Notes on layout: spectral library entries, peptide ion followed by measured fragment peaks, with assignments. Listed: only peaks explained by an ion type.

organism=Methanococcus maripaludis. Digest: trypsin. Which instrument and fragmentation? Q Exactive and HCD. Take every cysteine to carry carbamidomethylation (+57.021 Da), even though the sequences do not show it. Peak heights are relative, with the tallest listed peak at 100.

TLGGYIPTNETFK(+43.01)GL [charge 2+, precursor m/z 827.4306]
BEGIN PEAKS
[120.081,33] F immonium
[132.102,15] y1
[136.076,42] Y immonium
[187.145,72] a2
[189.124,28] y2
[197.129,9] b2-H2O
[215.140,30] b2
[278.114,31] internal GGY
[295.141,10] internal PTN-H2O
[311.172,17] b4-H2O
[313.151,18] internal PTN
[327.131,10] internal TNE-H2O
[329.183,15] b4
[343.198,17] y3-NH3
[345.141,8] internal TNE
[360.225,20] y3
[391.198,22] internal LGGY
[420.225,8] internal TFK(+43.01)
[442.194,57] internal PTNE
[464.252,48] a5
[474.236,100] b5-H2O
[492.246,57] b5
[543.242,38] internal PTNET
[577.336,33] a6
[587.320,51] b6-H2O
[605.331,29] b6
[690.310,40] internal PTNETF
[1032.502,24] y9-NH3
[1049.528,23] y9
END PEAKS
P(correct): 0.90

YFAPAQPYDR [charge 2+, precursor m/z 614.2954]
BEGIN PEAKS
[101.072,10] Q immonium
[120.081,25] F immonium
[136.076,62] Y immonium
[141.102,13] internal AP-CO
[169.098,16] internal AP
[175.119,30] y1
[200.104,2] internal AQ
[240.134,4] internal APA
[283.145,95] a2
[290.146,3] y2
[297.156,20] internal PAQ
[311.139,57] b2
[330.660,4] y5-H2O++
[354.186,3] a3
[368.194,5] internal APAQ
[382.177,5] b3
[415.197,4] y7-NH3++
[423.710,28] y7++
[453.212,2] y3
[459.228,7] y8++
[533.236,7] y4-NH3
[550.263,53] b5
[660.311,2] b6-H2O
[661.295,4] b6-NH3
[678.322,14] b6
[749.359,23] y6
[829.389,4] y7-NH3
[846.411,100] y7
[899.439,3] y8-H2O
[900.428,2] y8-NH3
[917.448,44] y8
[1064.519,5] y9
END PEAKS
P(correct): 0.99